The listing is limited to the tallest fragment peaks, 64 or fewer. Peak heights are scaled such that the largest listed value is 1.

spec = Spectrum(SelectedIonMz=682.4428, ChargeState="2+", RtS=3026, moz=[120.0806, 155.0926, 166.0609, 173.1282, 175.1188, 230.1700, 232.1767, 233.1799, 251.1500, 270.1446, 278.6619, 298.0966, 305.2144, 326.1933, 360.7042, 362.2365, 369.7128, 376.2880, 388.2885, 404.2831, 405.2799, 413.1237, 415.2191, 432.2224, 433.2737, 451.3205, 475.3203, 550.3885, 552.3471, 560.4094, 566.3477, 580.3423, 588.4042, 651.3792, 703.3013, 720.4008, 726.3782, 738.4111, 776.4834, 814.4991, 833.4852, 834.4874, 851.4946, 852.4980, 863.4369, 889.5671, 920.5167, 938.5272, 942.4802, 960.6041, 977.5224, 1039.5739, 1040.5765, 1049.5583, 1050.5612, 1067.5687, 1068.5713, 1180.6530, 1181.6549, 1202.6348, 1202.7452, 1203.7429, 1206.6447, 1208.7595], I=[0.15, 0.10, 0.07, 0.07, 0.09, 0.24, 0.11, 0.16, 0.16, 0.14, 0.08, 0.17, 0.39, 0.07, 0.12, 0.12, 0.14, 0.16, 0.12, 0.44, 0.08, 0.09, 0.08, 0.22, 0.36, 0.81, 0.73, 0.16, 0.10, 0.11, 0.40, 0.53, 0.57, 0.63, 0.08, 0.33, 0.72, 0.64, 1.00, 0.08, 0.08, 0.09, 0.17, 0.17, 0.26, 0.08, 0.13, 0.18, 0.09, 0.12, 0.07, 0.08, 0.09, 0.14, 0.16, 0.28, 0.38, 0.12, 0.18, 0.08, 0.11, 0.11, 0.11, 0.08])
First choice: (tmtpro)-VAIPEVK(tmtpro)
Confidence: 0.95
Other possibilities: -
Modified residues: a TMTpro tag on the N-terminus and a TMTpro tag on K7
Calculated monoisotopic mass: 1362.8732 Da
Precursor error: -1.6 ppm
Matched intensity: 33%
Backbone bonds with an ion: 5 of 6
Residues whose order the peaks leave open: P4-E5
Ion assignments:
* 451.3205 = y1+
* 550.3885 = y2+
* 776.4834 = y4+
* 889.5671 = y5+
* 960.6041 = y6+
* 404.2831 = b1+
* 475.3203 = b2+
* 588.4042 = b3+
* 814.4991 = b5+
* 376.2880 = a1+
* 560.4094 = a3+
* 305.2144 = intact tag
Probably co-isolated: (tmtpro)-GAFASLSELHC(cam)DK(tmtpro), 3+, precursor 681.70. Ions: b2+ 433.2737, y2+ 566.3477, b3+ 580.3423, b4+ 651.3792, y3+ 726.3782, b5+ 738.4111, b6+ 851.4946, y4+ 863.4369, b7+ 938.5272, b8+ 1067.5687, b9+ 1180.6530

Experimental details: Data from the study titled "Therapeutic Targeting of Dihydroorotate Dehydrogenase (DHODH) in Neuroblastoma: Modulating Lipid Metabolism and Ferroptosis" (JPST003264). This sample is of Homo sapiens origin. Sample details: strain: SK-N-BE(2)C; material: cells; medium: DMEM with 10% fetal bovine serum; mixed conditions: Regorafenib vs DMSO vehicle, DHODH shRNA knockdown vs LacZ control; fraction: fraction 7. Proteins were subjected to digestion with trypsin. Acquisition details: instrument Orbitrap Fusion Lumos, fragmentation HCD.